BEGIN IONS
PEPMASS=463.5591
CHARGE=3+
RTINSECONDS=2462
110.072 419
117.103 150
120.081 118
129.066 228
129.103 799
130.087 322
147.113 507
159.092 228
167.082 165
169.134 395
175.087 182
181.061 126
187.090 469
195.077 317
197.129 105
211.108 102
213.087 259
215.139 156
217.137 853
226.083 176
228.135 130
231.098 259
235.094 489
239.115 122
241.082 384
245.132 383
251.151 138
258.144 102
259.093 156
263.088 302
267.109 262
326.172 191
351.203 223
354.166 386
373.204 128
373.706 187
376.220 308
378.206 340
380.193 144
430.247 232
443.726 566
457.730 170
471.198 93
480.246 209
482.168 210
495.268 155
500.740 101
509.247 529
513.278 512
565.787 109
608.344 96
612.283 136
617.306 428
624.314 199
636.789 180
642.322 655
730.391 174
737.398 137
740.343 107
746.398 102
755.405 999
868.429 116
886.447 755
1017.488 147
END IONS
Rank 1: EQ(+0.98)IMMLEHTQK (confidence 0.99)
Modifications: deamidation on Q2; Chemical formula: C58H97N15O20S2; Precursor error: +5.7 ppm; Matched intensity: 64%; Source protein: Guanylate-binding protein 6 (GBP6, Q6ZN66); Residues: 544-554; Residues whose order the peaks leave open: E1-Q2, T9-Q10
Assignments: 110.072: immonium H, 129.103: y1-H2O, 130.087: y1-NH3, 147.113: y1, 217.137: int(IM-CO), 231.098: a2, 235.094: int(MM-CO), 239.115: int(HT), 241.082: b2-H2O, 245.132: int(IM), 258.144: y2-NH3, 259.093: b2, 263.088: int(MM), 267.109: int(EH), 354.166: b3-H2O, 376.220: y3, 378.206: y6(2+), 380.193: int(LEH), 443.726: y7(2+), 495.268: y4-H2O, 509.247: y8(2+), 513.278: y4, 565.787: y9(2+), 624.314: y5-H2O, 642.322: y5, 737.398: y6-H2O, 755.405: y6, 868.429: y7-H2O, 886.447: y7, 1017.488: y8

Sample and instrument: Biological source: Homo sapiens. Peptides were generated by digestion with trypsin. MS/MS fragmentation: HCD.